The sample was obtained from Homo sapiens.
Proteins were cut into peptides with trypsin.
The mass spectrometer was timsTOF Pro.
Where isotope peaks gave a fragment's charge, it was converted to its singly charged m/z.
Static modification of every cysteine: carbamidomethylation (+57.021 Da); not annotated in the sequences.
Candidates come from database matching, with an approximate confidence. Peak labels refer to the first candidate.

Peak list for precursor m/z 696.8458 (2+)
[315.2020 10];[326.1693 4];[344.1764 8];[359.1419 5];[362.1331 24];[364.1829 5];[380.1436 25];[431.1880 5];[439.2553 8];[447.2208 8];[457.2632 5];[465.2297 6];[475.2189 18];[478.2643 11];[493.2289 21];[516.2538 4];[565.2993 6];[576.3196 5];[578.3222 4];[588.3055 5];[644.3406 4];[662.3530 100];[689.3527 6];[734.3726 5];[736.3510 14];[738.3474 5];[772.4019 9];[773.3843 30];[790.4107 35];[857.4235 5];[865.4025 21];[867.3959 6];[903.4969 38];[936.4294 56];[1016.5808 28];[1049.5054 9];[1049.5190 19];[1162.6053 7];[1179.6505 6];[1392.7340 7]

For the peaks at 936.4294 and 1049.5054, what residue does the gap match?
Here the gap is 113.0760, a match for leucine or isoleucine (L/I) with its residue mass of 113.0841.

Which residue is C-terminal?
That is lysine (K).

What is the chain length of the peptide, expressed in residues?
Residues: 12.

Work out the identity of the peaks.
326.17: b3-H2O | 344.18: b3 | 439.26: b4-H2O | 457.26: b4 | 516.25: y9-H2O++ | 576.32: y5 | 736.35: y6 | 865.40: y7 | 936.43: y8 | 1049.51: y9 | 1162.61: y10

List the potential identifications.
ETILAECQGMIK 99%

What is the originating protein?
Cullin-5 (CUL5, Q93034), residues 275 to 286.

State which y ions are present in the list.
y5, y6, y7, y8, y9 and y10.

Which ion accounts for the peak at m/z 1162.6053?
m/z 1162.6053 is due to y10, that is, the last 10 residues (ILAECQGMIK), charge 1+.

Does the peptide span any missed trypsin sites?
Zero missed sites.